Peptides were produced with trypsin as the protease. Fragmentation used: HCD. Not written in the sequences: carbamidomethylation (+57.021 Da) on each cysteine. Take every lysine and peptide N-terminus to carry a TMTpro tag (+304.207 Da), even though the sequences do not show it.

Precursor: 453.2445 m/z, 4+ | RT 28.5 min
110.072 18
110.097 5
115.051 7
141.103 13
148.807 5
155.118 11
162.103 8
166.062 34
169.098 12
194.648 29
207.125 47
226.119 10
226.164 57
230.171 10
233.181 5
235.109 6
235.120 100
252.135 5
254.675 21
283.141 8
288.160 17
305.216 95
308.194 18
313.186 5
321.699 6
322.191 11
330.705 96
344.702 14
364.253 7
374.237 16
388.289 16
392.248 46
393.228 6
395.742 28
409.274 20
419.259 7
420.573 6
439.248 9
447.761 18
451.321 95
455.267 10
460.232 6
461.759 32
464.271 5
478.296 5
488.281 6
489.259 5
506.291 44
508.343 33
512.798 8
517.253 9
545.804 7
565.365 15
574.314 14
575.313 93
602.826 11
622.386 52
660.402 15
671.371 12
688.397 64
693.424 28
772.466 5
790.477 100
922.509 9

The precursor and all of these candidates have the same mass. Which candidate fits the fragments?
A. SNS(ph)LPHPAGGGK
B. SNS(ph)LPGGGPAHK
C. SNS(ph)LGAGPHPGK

It's A: SNS(ph)LPHPAGGGK. Per candidate, the matched b and y ions number 13 for A, 6 for B and 7 for C.

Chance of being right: 0.99
Fragment ions: 110.07 [immonium H], 115.05 [internal GG], 141.10 [internal PA-CO], 169.10 [internal PA], 207.13 [internal PH-CO], 226.12 [internal PAG], 226.16 [y_1²⁺], 235.12 [internal PH], 254.68 [y_2²⁺], 283.14 [internal PAGG], 305.22 [cleaved tag], 364.25 [a_1], 392.25 [b_1], 395.74 [y_6²⁺], 451.32 [y_1], 460.23 [internal PHPAG], 461.76 [b_6-H3PO4²⁺], 464.27 [y_7²⁺], 478.30 [a_2], 488.28 [b_2-H2O], 489.26 [b_2-NH3], 506.29 [b_2], 508.34 [y_2], 512.80 [y_8²⁺], 517.25 [internal PHPAGG], 545.80 [b_8-H3PO4²⁺], 565.37 [y_3], 574.31 [b_9-H3PO4²⁺], 575.31 [b_3-H3PO4], 602.83 [b_10-H3PO4²⁺], 622.39 [y_4], 688.40 [b_4-H3PO4], 693.42 [y_5], 790.48 [y_6], 922.51 [b_6-H3PO4]